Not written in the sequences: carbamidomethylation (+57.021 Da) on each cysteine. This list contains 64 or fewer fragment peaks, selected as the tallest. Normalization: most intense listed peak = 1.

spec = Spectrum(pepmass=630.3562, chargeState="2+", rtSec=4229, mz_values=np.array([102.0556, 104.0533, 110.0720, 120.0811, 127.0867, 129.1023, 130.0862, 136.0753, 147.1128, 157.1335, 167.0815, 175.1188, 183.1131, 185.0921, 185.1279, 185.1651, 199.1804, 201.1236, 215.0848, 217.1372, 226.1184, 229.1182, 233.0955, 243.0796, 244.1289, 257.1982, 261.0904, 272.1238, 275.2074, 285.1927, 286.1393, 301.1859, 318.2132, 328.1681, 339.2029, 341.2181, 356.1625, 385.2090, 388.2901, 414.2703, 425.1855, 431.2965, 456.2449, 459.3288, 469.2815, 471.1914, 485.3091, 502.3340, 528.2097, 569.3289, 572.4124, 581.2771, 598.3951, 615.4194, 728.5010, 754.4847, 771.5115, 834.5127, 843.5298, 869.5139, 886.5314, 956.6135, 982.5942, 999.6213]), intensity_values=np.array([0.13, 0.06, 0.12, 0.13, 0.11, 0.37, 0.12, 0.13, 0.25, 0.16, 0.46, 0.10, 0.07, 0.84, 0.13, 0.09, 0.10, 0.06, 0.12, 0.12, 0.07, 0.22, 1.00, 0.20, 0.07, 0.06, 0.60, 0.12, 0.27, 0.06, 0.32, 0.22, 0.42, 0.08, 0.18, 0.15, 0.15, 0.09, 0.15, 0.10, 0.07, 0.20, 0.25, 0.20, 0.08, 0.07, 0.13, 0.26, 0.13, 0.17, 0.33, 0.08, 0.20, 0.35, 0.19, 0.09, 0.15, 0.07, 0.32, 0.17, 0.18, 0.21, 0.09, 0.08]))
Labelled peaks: y(1) +K (147.11), y(2) +K[+43.0058] (318.21), y(3) +I (431.30), y(4) +A (502.33), y(5) +L (615.42), y(7) +GV (771.51), y(8) +D (886.53), y(9) +L (999.62), b(2) +EM (261.09), y(1)-H2O (129.10), y(1)-NH3 (130.09), y(2)-NH3 (301.19), y(3)-NH3 (414.27), y(4)-NH3 (485.31), y(5)-NH3 (598.40), y(7)-NH3 (754.48), y(8)-NH3 (869.51), y(9)-NH3 (982.59), b(2)-H2O (243.08), b(3)-H2O (356.16), b(4)-H2O (471.19), b(5)-H2O (528.21), a(1) (102.06), a(2) (233.10), int LA-CO (157.13), int LA (185.13), int LD-CO (201.12), int LD (229.12), int IK[+43.0058]-CO (257.20), int DGV (272.12), int IK[+43.0058] (285.19), int LDG (286.14), int GVLA (341.22), int LDGV (385.21), imm(M) (104.05)
Ranked matches: {"EMLDGVLAIK[+43.0058]K": "85%"}
Elemental formula: C55H98N14O17S
Mass error: +1.9 ppm
Explained intensity: 58%
Cleavages seen: 8 of 10
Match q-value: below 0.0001
Taxon: Dreissena polymorpha
Neutral mass: 1258.698 Da
Order not shown by the fragments: E1-M2, G5-V6

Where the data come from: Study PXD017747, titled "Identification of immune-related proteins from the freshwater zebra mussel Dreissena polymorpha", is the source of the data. The material is from Dreissena polymorpha. Protease for the digest: trypsin. The mass spectrometer was Q Exactive HF.